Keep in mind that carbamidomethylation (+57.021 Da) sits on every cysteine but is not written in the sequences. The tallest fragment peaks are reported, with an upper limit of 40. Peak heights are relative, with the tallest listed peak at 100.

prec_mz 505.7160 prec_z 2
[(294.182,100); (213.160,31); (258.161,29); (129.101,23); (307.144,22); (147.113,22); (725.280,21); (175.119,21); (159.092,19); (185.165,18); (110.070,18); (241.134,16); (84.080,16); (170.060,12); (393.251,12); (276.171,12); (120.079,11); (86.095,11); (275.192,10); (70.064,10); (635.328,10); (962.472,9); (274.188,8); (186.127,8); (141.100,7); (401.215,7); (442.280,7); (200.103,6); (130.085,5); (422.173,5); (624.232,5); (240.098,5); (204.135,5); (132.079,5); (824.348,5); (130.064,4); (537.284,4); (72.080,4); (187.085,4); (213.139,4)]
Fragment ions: 147.113 y1; 307.144 y2; 422.173 y3; 624.232 y5; 725.280 y6; 824.348 y7; 130.085 y1-17; 258.161 a2; 72.080 immonium V; 84.080 immonium K-17; 159.092 immonium W
Ranking:
* WVTSDDCK (99%)
Precursor mass error: -0.0 ppm | Backbone bonds with an ion: 6 of 7 | Protein match: CTP synthase (pyrG, A0ABY3ZAP3) | Residues: 333-340 | Residues whose order the peaks leave open: S4-D5

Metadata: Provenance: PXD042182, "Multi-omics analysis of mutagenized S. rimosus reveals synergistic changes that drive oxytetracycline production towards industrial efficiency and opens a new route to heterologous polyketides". The sample analysed here came from Streptomyces rimosus subsp. rimosus. Sample details: material: cells. For digestion, trypsin was used. MS/MS acquired on Q Exactive HF. The peak lists were processed by MaxQuant, which moves fragments of known charge to their 1+ m/z.